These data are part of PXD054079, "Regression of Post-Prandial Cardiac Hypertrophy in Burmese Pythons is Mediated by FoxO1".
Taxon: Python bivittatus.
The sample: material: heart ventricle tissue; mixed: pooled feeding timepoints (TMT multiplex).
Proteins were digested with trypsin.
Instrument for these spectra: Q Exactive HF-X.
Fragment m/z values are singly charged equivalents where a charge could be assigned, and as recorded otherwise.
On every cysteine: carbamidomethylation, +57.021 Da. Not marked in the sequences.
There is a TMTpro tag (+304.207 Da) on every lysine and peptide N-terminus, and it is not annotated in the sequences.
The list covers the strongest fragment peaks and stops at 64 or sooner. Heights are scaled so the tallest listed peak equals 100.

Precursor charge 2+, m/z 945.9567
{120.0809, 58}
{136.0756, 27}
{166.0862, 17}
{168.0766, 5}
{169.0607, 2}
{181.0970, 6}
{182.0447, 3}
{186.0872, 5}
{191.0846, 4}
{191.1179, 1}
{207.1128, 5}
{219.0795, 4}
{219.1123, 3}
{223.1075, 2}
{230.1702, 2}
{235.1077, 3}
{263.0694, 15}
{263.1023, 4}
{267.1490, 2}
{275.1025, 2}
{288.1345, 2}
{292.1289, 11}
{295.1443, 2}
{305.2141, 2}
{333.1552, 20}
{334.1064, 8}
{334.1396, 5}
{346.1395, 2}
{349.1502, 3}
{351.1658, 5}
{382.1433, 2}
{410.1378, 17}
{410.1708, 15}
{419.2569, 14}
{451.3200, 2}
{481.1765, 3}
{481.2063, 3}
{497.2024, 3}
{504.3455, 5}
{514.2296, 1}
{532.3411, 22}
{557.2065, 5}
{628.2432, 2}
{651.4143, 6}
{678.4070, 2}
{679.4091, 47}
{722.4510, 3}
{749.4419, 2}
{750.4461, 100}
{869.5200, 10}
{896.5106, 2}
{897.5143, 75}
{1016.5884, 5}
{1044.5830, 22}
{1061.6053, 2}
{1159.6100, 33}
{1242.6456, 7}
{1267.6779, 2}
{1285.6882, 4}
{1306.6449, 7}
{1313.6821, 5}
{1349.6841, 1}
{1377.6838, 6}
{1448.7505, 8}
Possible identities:
1. NLFAFFDM(ox)AYQGF | 99%
Chemical formula: C85[13C]7H124N16[15N]2O23S
Explained intensity: 93%
Backbone bonds with an ion: 12 of 12
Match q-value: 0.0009
Observed mass: 1889.899 Da
Termini: one end was not made by the enzyme
Peak annotations:
y1 166.0862
y2 223.1075
y3 351.1658
y4 514.2296
b1 419.2569
b2 532.3411
b3 679.4091
b4 750.4461
b5 897.5143
b6 1044.5830
b7 1159.6100
b8 1306.6449
b9 1377.6838
y3-H2O 333.1552
y3-NH3 334.1396
y4-NH3 497.2024
b8-CH4SO 1242.6456
b9-CH4SO 1313.6821
a2 504.3455
a3 651.4143
a4 722.4510
a5 869.5200
a6 1016.5884
a9 1349.6841
QG internal 186.0872
M(ox)A-CO internal 191.0846
FA-CO internal 191.1179
AY-CO internal 207.1128
M(ox)A internal 219.0795
FA internal 219.1123
AY internal 235.1077
DM(ox) internal 263.0694
FD internal 263.1023
FF-CO internal 267.1490
YQ internal 292.1289
FF internal 295.1443
DM(ox)A internal 334.1064
YQG internal 349.1502
M(ox)AY internal 382.1433
FDM(ox) internal 410.1378
FFD internal 410.1708
FDM(ox)A internal 481.1765
AFFD internal 481.2063
FFDM(ox) internal 557.2065
imm(F) 120.0809
imm(Y) 136.0756
whole tag 305.2141